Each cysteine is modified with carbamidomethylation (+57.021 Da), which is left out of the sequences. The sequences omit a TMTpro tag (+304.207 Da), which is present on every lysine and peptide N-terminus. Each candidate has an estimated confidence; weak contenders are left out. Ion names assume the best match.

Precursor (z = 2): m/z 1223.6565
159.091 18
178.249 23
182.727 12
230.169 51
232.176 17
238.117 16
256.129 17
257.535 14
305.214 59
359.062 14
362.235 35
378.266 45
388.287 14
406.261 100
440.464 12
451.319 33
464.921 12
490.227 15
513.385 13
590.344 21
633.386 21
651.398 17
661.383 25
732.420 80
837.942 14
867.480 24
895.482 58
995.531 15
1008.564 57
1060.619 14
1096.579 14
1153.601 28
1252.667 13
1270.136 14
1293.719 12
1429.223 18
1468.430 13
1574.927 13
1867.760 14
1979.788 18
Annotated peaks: 406.261 -> b1; 732.420 -> b5; 305.214 -> intact tag; 895.482 -> b6; 1008.564 -> b7; 378.266 -> a1; 451.319 -> y1; 1153.601 -> y9; 661.383 -> b4; 867.480 -> y5; 633.386 -> y3-H2O; 590.344 -> b3; 159.091 -> imm. W; 256.129 -> internal-PSA; 651.398 -> y3; 238.117 -> internal-PSA-H2O; 995.531 -> y7; 490.227 -> internal-PSAAY; 1096.579 -> y8; 1252.667 -> y10; 1293.719 -> b9
Match: TPSAAYLWVGTGASEAEK [99%]
Mods: only the fixed ones
Elemental formula: C98[13C]14H174N22[15N]4O34
Monoisotopic mass: 2445.3037 Da
Share of listed intensity explained: 67%
Cleavages seen: 13 of 17
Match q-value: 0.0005
Protein: Gelsolin (GSN, P06396)
Taxon: Homo sapiens
Measured neutral mass: 2445.298 Da
Stretches of unproven order: P2-S3, G12-A13, S14-E15, A16-E17

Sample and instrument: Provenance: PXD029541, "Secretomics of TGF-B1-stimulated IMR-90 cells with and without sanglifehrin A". Sample source (organism): Homo sapiens. Experimental condition: strain: IMR-90; material: lung fibroblast culture supernatant (secretome); method: TMT multiplexed, Orbitrap Fusion Lumos; extract: tryptic peptides. Protease used: trypsin.